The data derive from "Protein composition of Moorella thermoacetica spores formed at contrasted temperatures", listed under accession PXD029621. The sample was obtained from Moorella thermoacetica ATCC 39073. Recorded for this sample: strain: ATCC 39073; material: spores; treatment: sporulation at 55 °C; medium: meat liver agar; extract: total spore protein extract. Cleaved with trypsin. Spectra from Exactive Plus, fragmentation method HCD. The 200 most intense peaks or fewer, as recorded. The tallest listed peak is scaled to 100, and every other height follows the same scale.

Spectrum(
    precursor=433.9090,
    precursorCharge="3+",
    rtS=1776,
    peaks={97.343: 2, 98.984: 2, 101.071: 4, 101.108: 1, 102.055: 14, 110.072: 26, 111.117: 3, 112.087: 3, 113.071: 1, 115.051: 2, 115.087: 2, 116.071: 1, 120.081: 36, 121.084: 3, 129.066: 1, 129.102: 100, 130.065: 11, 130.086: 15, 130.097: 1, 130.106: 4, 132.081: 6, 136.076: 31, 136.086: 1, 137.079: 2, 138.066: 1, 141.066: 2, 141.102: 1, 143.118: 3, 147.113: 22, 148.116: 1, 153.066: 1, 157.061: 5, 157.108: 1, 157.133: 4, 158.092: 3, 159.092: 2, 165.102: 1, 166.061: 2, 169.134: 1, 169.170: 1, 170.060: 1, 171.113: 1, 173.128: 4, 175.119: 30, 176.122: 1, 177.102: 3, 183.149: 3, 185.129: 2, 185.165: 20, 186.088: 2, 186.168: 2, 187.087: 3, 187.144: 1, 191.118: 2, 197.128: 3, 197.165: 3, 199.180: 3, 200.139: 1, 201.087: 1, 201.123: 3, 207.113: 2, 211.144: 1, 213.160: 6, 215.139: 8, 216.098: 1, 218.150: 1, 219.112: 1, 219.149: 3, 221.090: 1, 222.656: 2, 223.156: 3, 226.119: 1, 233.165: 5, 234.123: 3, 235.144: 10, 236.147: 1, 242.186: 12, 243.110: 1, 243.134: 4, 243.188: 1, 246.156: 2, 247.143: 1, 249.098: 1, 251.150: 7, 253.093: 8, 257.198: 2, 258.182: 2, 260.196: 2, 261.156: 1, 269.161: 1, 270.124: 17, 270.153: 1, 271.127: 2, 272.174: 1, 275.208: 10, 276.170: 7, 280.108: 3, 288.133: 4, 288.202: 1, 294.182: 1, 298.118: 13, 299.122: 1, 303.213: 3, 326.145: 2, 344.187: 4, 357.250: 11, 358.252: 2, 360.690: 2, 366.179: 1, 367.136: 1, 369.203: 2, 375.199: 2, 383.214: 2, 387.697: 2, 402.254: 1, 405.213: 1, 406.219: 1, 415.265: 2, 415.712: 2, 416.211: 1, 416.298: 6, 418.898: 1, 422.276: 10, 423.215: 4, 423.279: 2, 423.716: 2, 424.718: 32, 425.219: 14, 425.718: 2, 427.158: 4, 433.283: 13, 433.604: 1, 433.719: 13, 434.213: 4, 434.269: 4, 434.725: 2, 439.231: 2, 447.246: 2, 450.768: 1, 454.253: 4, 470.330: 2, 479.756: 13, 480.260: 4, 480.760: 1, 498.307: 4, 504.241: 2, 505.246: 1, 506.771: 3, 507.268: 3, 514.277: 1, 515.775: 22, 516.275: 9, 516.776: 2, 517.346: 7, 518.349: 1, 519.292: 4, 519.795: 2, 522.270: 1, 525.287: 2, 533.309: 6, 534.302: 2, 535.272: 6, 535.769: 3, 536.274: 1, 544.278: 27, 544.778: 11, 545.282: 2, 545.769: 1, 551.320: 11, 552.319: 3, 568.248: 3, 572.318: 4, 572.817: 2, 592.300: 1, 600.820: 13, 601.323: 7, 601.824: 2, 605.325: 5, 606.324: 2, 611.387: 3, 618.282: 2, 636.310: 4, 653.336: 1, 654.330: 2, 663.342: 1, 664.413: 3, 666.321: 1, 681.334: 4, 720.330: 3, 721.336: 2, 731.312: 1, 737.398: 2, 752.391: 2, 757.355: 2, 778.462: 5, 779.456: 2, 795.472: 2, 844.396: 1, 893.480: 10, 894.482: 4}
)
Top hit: VLH(cam)DNFTIKR
How sure: likely, 70%
Fragment assignments:
immonium K	101.108
immonium H	110.072
immonium R-NH3	112.087
immonium F	120.081
immonium F+i	121.084
y1-H2O	157.108
y1-NH3	158.092
y1	175.119
y1+i	176.122
a2	185.165
a2+i	186.168
y3-NH3²⁺	200.139
b2	213.160
y2	303.213
y3	416.298
y7²⁺	447.246
y4	517.346
y4+i	518.349
b4	522.270
b5	636.310
y5	664.413
y6	778.462
y7	893.480
y7+i	894.482